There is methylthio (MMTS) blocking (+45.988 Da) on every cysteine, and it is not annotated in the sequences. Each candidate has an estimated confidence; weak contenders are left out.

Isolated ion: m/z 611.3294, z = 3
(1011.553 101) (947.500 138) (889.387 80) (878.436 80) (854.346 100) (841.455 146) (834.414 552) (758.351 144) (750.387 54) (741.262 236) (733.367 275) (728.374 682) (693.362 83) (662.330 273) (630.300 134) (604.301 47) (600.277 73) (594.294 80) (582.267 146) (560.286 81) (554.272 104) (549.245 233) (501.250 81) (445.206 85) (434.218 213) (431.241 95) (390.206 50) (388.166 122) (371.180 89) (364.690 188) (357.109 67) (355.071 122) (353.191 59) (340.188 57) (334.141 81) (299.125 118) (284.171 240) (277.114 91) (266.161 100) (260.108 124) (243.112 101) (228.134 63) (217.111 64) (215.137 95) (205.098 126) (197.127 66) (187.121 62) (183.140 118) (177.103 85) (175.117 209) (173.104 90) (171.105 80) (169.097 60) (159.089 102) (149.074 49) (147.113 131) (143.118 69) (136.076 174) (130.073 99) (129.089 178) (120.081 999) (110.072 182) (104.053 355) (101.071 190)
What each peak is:
147.113 → y1 +K
284.171 → y2 +H
431.241 → y3 +F
560.286 → y4 +E
728.374 → y6 +PA
364.690 → y6++
841.455 → y7 +L
1011.553 → y9 +GL
205.098 → b2 +FG
594.294 → b5 +FEL
693.362 → b6 +V
878.436 → b8 +QG
266.161 → y2-H2O
177.103 → a2
334.141 → internal-GFE
390.206 → internal-FEL
445.206 → internal-PAEF
582.267 → internal-PAEFH
101.071 → immonium Q
110.072 → immonium H
120.081 → immonium F
ID: FGFELVQGLLPAEFHK (0.99)
Molecular formula: C89H130N20O22
Monoisotopic mass: 1830.9669 Da
Precursor mass error: -0.3 ppm
Explained intensity: 41%
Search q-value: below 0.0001
Stretches of unproven order: F1-G2, F3-L5, P11-A12

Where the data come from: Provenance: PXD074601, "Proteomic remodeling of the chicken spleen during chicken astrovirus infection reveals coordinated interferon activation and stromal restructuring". The biological material was derived from Gallus gallus. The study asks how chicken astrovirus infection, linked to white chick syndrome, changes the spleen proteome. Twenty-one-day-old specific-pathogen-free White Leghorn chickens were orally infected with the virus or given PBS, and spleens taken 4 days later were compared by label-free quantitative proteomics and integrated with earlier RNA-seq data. Experimental condition: strain: specific-pathogen-free White Leghorn; material: spleen; time: 4 days post-infection. Protease used: trypsin. For these measurements the instrument was Q Exactive.